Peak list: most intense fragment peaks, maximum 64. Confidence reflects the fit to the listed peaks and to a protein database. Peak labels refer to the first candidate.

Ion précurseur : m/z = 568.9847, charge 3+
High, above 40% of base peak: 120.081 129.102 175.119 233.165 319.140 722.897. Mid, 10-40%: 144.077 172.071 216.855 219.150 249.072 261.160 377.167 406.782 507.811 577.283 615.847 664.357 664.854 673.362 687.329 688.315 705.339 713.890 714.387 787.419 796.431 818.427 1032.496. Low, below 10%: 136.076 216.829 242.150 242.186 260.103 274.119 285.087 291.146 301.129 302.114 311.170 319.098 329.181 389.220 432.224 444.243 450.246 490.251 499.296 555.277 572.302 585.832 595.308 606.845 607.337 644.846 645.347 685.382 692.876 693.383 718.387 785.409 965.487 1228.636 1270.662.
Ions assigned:
175.12 → y1 +R
406.78 → y6^2+
507.81 → y8^2+ +SD
615.85 → y10^2+ +TD
673.36 → y11^2+ +D
722.90 → y12^2+ +V
796.43 → y13^2+ +F
261.16 → b2 +IF
499.30 → y8-NH3^2+
606.85 → y10-H2O^2+
607.34 → y10-NH3^2+
664.36 → y11-H2O^2+
664.85 → y11-NH3^2+
713.89 → y12-H2O^2+
714.39 → y12-NH3^2+
787.42 → y13-H2O^2+
233.17 → a2
120.08 → imm F
Peptide: IFVDTDSDIRLVRR
Confidence: almost certain
Not ruled out: none found
Theoretical neutral mass: 1703.9319 Da
Precursor error: +0.2 ppm
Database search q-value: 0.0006
Organism: Mus musculus
Measured neutral mass: 1703.932 Da

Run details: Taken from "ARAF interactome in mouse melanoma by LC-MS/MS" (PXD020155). Species of origin: Mus musculus. The study asks which proteins bind ARAF in NRAS-mutated mouse melanoma cells. Endogenous ARAF was immunoprecipitated from ARAF-only cells (BRAF and CRAF double knockout, 5 replicates) and from control cells with shRNA knockdown of ARAF (4 replicates). The immune complexes were compared by label-free quantitative LC-MS/MS. Sample conditions: strain: NRAS-mutated mouse melanoma cells; material: cultured melanoma cells; medium: HAM F-12 with 10% fetal bovine serum; extract: anti-ARAF immunoprecipitation, on-bead tryptic digest. The sample was digested using trypsin. The instrument in this experiment was Q Exactive HF-X; ions were fragmented by HCD.